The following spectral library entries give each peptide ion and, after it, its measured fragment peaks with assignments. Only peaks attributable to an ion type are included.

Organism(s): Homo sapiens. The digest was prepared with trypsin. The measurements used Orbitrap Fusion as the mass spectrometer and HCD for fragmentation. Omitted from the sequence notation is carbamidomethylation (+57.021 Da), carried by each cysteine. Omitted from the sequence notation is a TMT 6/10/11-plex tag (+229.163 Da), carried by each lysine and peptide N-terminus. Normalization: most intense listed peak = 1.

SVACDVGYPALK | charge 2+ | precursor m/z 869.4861
-----
m/z 136.075: 0.10 imm. Y
m/z 169.097: 0.05 int(PA)
m/z 230.169: 1.00 intact tag
m/z 289.206: 0.16 a1
m/z 317.201: 0.60 b1
m/z 376.275: 0.62 y1
m/z 388.274: 0.27 a2
m/z 398.261: 0.06 b2-18
m/z 416.269: 0.64 b2
m/z 459.311: 0.05 a3
m/z 487.313: 0.18 b3
m/z 489.359: 0.19 y2
m/z 560.393: 0.06 y3
m/z 619.338: 0.07 a4
m/z 647.338: 0.08 b4
m/z 657.447: 0.84 y4
m/z 762.362: 0.71 b5
m/z 820.511: 0.10 y5
m/z 833.441: 0.05 a6
m/z 860.474: 0.06 prec-18^2
m/z 861.429: 0.21 b6
m/z 877.533: 0.22 y6
m/z 918.456: 0.43 b7
m/z 976.604: 0.16 y7
m/z 1053.522: 0.25 a8
m/z 1081.517: 0.36 b8
m/z 1091.630: 0.08 y8
m/z 1249.602: 0.09 b10
m/z 1251.646: 0.05 y9
m/z 1322.701: 0.17 y10
m/z 1362.693: 0.06 b11
m/z 1421.769: 0.06 y11
-----
Match confidence: 99%

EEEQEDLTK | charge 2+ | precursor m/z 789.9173
-----
m/z 230.170: 1.00 intact tag
m/z 331.217: 0.17 a1
m/z 359.212: 0.31 b1
m/z 376.276: 0.46 y1
m/z 460.259: 0.11 a2
m/z 477.323: 0.28 y2
m/z 488.255: 0.27 b2
m/z 572.393: 0.03 y3-18
m/z 589.301: 0.13 a3
m/z 590.407: 0.44 y3
m/z 617.296: 0.29 b3
m/z 705.437: 0.14 y4
m/z 717.362: 0.06 a4
m/z 745.354: 0.16 b4
m/z 780.911: 0.13 prec-18^2
m/z 781.412: 0.19 prec-17^2
m/z 834.469: 0.11 y5
m/z 846.407: 0.06 a5
m/z 874.398: 0.16 b5
m/z 944.526: 0.03 y6-18
m/z 945.513: 0.04 y6-17
m/z 962.537: 0.10 y6
m/z 971.418: 0.04 b6-18
m/z 989.427: 0.77 b6
m/z 1073.567: 0.03 y7-18
m/z 1091.576: 0.10 y7
m/z 1102.517: 0.15 b7
m/z 1185.542: 0.04 b8-18
m/z 1202.598: 0.04 y8-18
m/z 1203.557: 0.16 b8
m/z 1220.616: 0.13 y8
-----
Match confidence: 99%

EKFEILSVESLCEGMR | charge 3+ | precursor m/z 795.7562
-----
m/z 133.042: 0.05 imm. C(cam)
m/z 158.092: 0.09 y1-17
m/z 175.119: 0.22 y1
m/z 230.169: 0.20 intact tag
m/z 289.133: 0.03 y2-17
m/z 290.081: 0.04 int(CE)
m/z 331.216: 0.06 a1
m/z 346.153: 0.04 y3-17
m/z 347.101: 0.04 int(CEG)
m/z 358.737: 0.05 b2^2
m/z 359.207: 0.08 b1
m/z 363.179: 0.22 y3
m/z 432.273: 0.09 b3^2
m/z 492.218: 0.05 y4
m/z 496.793: 1.00 b4^2
m/z 553.335: 0.40 b5^2
m/z 609.877: 0.27 b6^2
m/z 635.227: 0.05 y5-17
m/z 644.387: 0.19 b7-18^2
m/z 652.249: 0.09 y5
m/z 653.390: 0.26 b7^2
m/z 693.922: 0.08 b8-18^2
m/z 702.920: 0.05 b8^2
m/z 765.328: 0.07 y6
m/z 767.451: 0.14 b9^2
m/z 790.085: 0.06 prec-17^3
m/z 801.957: 0.08 b10-18^2
m/z 810.966: 0.08 b10^2
m/z 852.369: 0.23 y7
m/z 963.409: 0.03 y8-18
m/z 981.408: 0.24 y8
m/z 992.574: 0.11 b4
m/z 1014.034: 0.04 y15^2
m/z 1080.475: 0.15 y9
m/z 1105.656: 0.08 b5
m/z 1149.493: 0.03 y10-18
m/z 1167.509: 0.41 y10
m/z 1218.736: 0.04 b6
m/z 1280.595: 0.21 y11
m/z 1393.677: 0.09 y12
m/z 1522.725: 0.06 y13
m/z 1669.797: 0.04 y14
-----
Match confidence: 99%